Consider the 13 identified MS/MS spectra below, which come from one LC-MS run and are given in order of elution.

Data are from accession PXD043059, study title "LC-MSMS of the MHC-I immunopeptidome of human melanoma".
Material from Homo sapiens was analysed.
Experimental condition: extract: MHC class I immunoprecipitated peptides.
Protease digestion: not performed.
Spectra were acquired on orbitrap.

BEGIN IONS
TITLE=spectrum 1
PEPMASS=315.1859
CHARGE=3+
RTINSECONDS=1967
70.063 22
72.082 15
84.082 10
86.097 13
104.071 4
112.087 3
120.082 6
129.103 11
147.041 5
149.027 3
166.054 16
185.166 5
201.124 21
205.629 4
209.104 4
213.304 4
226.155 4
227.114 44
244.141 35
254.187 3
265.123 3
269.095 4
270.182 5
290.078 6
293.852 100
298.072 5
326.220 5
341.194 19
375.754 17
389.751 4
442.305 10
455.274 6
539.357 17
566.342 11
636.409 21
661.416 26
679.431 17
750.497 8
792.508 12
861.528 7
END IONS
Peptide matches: {"SRPPKLVM(+15.99)": "99%"}
Assignments:
Imm-V: 72.08
Imm-K-NH3: 84.08
Imm-L/I: 86.10
Imm-R-NH3: 112.09
y1+: 166.05
y2-CH4SO+: 201.12
int(PK): 226.16
b2-NH3+: 227.11
b2+: 244.14
y2+: 265.12
p-CH4SO+++: 293.85
b3+: 341.19
b7++: 389.75
y4-CH4SO+: 442.31
y5-CH4SO+: 539.36
b5+: 566.34
y6-CH4SO+: 636.41
b6-H2O+: 661.42
b6+: 679.43
y7-CH4SO+: 792.51

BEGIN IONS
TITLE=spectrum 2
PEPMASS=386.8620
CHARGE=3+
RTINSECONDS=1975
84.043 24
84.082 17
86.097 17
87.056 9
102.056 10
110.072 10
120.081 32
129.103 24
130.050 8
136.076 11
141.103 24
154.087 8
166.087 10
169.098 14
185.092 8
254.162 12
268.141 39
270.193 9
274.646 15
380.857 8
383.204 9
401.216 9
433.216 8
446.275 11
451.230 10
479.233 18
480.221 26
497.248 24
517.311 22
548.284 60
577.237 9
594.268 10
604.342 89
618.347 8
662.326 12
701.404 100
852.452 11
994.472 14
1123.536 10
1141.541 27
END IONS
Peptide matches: {"QRPDNPREF": "99%"}
Assignments:
Imm-N: 87.06
Imm-E: 102.06
Imm-F: 120.08
y1+: 166.09
b2-NH3+: 268.14
y4++: 274.65
p-H2O+++: 380.86
int(PRE): 383.20
y3-H2O+: 433.22
y3+: 451.23
b4-H2O+: 479.23
b4-NH3+: 480.22
b4+: 497.25
y4+: 548.28
b5-NH3+: 594.27
y5+: 662.33

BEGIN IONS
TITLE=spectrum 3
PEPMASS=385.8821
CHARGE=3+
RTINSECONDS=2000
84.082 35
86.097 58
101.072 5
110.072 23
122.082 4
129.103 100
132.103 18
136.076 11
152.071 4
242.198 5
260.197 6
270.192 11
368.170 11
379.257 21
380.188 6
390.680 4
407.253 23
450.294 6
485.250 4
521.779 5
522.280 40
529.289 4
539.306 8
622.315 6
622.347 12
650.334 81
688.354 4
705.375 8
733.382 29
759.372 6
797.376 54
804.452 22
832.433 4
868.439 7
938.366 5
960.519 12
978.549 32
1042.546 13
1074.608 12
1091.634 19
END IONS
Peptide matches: {"RLHDQM(+15.99)VKI": "99%"}
Assignments:
Imm-K-NH3: 84.08
Imm-L/I: 86.10
Imm-Q: 101.07
Imm-H: 110.07
y1+: 132.10
a2+: 242.20
y2+: 260.20
b2+: 270.19
a3+: 379.26
b6-NH3++: 390.68
b3+: 407.25
b4+: 522.28
a5+: 622.35
b5+: 650.33
b6+: 797.38
y7-H2O+: 868.44

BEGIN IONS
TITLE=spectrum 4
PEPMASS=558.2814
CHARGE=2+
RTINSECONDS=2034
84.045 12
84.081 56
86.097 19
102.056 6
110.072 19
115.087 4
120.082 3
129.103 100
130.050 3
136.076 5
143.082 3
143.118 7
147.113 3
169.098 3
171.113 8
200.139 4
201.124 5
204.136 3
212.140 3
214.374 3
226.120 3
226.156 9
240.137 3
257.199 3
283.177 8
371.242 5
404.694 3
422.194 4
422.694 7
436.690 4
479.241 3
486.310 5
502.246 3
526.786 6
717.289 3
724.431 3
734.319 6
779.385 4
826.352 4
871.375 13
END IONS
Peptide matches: {"KM(+15.99)QESNHLL": "90%"}
Assignments:
Imm-E-H2O: 84.05
Imm-K-NH3: 84.08
Imm-L/I: 86.10
Imm-E: 102.06
Imm-H: 110.07
b2-CH4SO+: 212.14
y4-NH3++: 240.14
b6-NH3+: 717.29
b6+: 734.32
b7+: 871.38

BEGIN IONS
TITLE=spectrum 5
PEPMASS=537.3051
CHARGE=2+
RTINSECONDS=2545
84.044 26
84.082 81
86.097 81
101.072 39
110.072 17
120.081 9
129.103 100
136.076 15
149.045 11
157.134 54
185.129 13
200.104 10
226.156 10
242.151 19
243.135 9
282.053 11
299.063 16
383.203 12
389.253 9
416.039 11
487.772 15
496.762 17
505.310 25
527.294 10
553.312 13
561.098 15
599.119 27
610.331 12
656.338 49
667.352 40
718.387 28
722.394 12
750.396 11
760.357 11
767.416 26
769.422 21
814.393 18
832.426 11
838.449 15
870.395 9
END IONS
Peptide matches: {"KLNPKIM(+15.99)DV": "90%"}
Assignments:
Imm-K-NH3: 84.08
Imm-L/I: 86.10
y6+: 718.39
y7+: 832.43

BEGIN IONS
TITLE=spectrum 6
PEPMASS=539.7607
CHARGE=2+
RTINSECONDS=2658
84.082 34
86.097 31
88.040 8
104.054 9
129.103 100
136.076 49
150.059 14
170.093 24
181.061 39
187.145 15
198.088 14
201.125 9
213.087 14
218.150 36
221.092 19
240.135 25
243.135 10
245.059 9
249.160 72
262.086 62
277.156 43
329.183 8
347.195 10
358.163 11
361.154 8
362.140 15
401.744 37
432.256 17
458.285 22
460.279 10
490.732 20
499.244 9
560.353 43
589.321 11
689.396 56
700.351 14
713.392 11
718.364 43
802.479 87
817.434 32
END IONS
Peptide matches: {"NM(+15.99)VEELEKA": "99%"}
Assignments:
Imm-K-NH3: 84.08
Imm-L/I: 86.10
Imm-M: 104.05
b2-CH4SO+: 198.09
y2-NH3+: 201.13
y2+: 218.15
b2-NH3+: 245.06
b2+: 262.09
y3-H2O+: 329.18
y3+: 347.20
int(VEE): 358.16
b3+: 361.15
y4+: 460.28
y5+: 589.32
y6-H2O+: 700.35
y6+: 718.36
y7+: 817.43

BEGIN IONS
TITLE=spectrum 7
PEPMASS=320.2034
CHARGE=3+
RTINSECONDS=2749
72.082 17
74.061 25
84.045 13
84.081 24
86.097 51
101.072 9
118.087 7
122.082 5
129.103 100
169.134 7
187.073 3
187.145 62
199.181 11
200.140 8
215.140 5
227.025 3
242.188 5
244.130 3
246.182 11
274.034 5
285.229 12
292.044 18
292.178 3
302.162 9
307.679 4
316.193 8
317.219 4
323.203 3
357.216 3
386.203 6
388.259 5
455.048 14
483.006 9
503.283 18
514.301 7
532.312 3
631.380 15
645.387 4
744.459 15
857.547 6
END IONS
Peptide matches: {"TLLKDAAKV": "99%"}
Assignments:
Imm-V: 72.08
a1+: 74.06
Imm-K-NH3: 84.08
Imm-L/I: 86.10
y1+: 118.09
int(DA): 187.07
a2+: 187.15
int(AK): 200.14
b2+: 215.14
int(LK): 242.19
int(KD): 244.13
y2+: 246.18
y6-NH3++: 307.68
y6++: 316.19
y3+: 317.22
b7++: 357.22
int(KDAA): 386.20
y4+: 388.26
y5+: 503.28
y6+: 631.38
y7+: 744.46
y8+: 857.55

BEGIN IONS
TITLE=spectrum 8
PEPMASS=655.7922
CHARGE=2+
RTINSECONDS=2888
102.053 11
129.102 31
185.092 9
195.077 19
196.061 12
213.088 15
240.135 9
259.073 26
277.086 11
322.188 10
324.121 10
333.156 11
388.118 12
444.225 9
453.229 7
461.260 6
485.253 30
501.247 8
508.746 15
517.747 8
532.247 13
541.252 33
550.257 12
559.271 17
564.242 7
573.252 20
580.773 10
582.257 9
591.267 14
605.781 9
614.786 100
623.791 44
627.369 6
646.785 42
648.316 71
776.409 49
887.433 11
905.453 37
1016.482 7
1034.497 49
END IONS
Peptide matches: {"EM(+15.99)EEKYYRF": "99%"}
Assignments:
a1+: 102.05
b2-CH4SO+: 213.09
b2-H2O+: 259.07
b2+: 277.09
y2+: 322.19
b3-H2O+: 388.12
y6-H2O++: 444.23
y6++: 453.23
y3+: 485.25
y7-H2O++: 508.75
y7++: 517.75
y8-CH4SO++: 559.27
b8-H2O++: 564.24
b8++: 573.25
y8++: 591.27
p-CH4SO++: 623.79
p-H2O++: 646.79
y4+: 648.32
y5+: 776.41
y6+: 905.45
y7-H2O+: 1016.48
y7+: 1034.50

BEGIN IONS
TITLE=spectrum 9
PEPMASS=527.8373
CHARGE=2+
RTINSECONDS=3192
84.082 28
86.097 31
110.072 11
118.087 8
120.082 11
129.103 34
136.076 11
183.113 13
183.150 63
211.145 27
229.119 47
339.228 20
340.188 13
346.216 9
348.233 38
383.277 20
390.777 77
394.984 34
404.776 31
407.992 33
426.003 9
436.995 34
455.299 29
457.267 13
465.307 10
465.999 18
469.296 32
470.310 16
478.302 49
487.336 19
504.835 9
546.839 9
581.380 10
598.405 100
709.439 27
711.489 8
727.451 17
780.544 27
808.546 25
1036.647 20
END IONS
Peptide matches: {"RILSKPIEV": "99%"}
Assignments:
Imm-K-NH3: 84.08
Imm-L/I: 86.10
y1+: 118.09
y2-H2O+: 229.12
b6-H2O++: 339.23
int(PIE): 340.19
b6++: 348.23
b3+: 383.28
b7++: 404.78
y4+: 457.27
b8++: 469.30
b4+: 470.31
b5-NH3+: 581.38
b5+: 598.41
a7+: 780.54
b7+: 808.55

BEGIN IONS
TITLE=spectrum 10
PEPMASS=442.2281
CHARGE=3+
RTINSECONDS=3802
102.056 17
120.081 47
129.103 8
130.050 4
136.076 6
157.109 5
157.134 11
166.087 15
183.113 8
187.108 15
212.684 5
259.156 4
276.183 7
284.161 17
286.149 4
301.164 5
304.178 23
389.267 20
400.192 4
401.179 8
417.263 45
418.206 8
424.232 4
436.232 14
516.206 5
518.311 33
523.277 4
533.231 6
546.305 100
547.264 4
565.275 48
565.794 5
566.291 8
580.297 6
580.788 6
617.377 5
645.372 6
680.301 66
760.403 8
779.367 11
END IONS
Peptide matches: {"RFLEVDERNF": "99%"}
Assignments:
Imm-E: 102.06
Imm-F: 120.08
y1+: 166.09
a2+: 276.18
int(ER): 286.15
b2+: 304.18
a3+: 389.27
int(ERN): 400.19
int(DER): 401.18
b3+: 417.26
y3+: 436.23
a4+: 518.31
b8++: 523.28
b4+: 546.31
y4-H2O+: 547.26
y4+: 565.28
b9++: 580.30
a5+: 617.38
b5+: 645.37
y5+: 680.30
b6+: 760.40
y6+: 779.37

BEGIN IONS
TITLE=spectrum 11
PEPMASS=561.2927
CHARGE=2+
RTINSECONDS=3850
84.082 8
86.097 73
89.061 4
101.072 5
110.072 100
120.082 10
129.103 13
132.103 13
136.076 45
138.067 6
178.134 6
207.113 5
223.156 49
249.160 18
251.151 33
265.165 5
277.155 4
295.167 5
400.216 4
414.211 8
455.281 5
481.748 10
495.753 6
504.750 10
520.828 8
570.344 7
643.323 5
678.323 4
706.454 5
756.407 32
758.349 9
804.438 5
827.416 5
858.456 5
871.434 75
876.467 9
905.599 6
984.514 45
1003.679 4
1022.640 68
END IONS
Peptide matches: {"HLDGRTFYI": "99%"}
Assignments:
Imm-L/I: 86.10
Imm-H: 110.07
Imm-F: 120.08
y1+: 132.10
Imm-Y: 136.08
a2+: 223.16
b2+: 251.15
y2-H2O+: 277.16
y2+: 295.17
b7++: 414.21
b8++: 495.75
y6+: 756.41
b7+: 827.42
y7+: 871.43
y8+: 984.51

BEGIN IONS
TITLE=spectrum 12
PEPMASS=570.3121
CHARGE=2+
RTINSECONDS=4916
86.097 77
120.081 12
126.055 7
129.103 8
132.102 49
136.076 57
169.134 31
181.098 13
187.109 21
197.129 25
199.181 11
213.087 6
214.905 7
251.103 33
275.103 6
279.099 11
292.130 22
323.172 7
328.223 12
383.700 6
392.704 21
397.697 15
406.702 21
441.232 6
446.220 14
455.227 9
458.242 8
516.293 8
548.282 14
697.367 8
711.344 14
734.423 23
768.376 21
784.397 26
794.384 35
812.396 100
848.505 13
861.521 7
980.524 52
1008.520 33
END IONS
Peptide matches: {"DYLRYTPVL": "99%"}
Assignments:
Imm-L/I: 86.10
y1+: 132.10
Imm-Y: 136.08
int(PV-CO): 169.13
int(PV): 197.13
a2+: 251.10
b2+: 279.10
y3+: 328.22
b6-H2O++: 397.70
b6++: 406.70
b7-H2O++: 446.22
b7++: 455.23
b4+: 548.28
b5+: 711.34
a6+: 784.40
b6-H2O+: 794.38
b6+: 812.40
y7+: 861.52
a8+: 980.52
b8+: 1008.52

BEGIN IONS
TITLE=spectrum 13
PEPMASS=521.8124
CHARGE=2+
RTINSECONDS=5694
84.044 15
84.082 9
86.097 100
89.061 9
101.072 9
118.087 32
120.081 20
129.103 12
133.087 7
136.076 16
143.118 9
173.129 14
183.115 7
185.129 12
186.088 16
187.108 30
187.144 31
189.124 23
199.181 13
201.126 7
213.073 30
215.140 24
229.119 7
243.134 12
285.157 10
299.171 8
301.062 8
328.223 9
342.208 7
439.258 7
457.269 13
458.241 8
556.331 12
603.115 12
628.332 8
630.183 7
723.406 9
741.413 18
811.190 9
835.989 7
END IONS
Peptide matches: {"TLLEVGQIAV": "99%"}
Assignments:
Imm-E-H2O: 84.04
Imm-L/I: 86.10
Imm-Q: 101.07
y1+: 118.09
int(IA): 185.13
int(GQ): 186.09
a2+: 187.14
y2+: 189.12
int(EV-CO): 201.13
b2+: 215.14
int(EV): 229.12
int(LE): 243.13
int(VGQ): 285.16
int(GQI): 299.17
b3+: 328.22
b4-H2O+: 439.26
b4+: 457.27
b5+: 556.33
b7-H2O+: 723.41
b7+: 741.41